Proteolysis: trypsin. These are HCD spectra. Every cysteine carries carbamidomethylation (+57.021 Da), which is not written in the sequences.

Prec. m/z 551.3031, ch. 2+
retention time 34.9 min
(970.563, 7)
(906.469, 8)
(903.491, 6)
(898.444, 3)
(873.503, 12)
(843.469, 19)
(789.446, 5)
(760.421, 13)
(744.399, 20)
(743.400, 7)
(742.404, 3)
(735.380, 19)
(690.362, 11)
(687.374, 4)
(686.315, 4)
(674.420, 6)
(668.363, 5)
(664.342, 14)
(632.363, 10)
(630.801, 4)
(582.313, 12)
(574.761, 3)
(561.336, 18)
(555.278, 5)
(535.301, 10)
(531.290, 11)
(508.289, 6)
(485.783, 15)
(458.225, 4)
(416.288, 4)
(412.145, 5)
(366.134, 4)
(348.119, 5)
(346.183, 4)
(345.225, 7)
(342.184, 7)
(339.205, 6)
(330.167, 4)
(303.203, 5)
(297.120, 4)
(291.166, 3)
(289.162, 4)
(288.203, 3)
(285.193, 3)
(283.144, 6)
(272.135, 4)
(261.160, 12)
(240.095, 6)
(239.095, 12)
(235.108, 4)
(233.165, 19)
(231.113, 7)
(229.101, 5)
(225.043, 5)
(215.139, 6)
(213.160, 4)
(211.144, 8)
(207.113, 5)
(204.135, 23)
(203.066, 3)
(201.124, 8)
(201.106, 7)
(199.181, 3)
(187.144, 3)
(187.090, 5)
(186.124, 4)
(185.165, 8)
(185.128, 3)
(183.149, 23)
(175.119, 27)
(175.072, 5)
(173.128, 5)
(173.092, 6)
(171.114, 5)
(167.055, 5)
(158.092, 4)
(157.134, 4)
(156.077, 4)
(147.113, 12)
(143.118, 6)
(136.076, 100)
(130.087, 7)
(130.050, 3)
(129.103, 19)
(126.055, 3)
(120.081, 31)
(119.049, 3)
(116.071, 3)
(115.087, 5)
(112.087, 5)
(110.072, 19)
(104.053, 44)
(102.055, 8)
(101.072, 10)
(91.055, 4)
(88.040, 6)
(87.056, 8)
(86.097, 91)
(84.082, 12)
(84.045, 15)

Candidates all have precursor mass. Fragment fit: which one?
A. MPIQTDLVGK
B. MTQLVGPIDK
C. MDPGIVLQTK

A, that is, MPIQTDLVGK. For the b and y ions, the match counts are 12 for A, 3 for B and 3 for C.

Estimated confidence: 0.99
Assigned peaks:
- 147.113: y1
- 204.135: y2
- 303.203: y3
- 416.288: y4
- 632.363: y6
- 760.421: y7
- 873.503: y8
- 970.563: y9
- 485.783: y9^2+
- 229.101: b2
- 342.184: b3
- 686.315: b6
- 129.103: y1-H2O
- 130.087: y1-NH3
- 186.124: y2-H2O
- 285.193: y3-H2O
- 742.404: y7-H2O
- 743.400: y7-NH3
- 201.106: a2
- 330.167: TDL internal
- 339.205: PIQ internal
- 458.225: IQTD internal
- 555.278: PIQTD internal
- 668.363: PIQTDL internal
- 84.045: imm. Q-NH3
- 84.082: imm. K-NH3
- 86.097: imm. L/I
- 88.040: imm. D
- 101.072: imm. Q
- 104.053: imm. M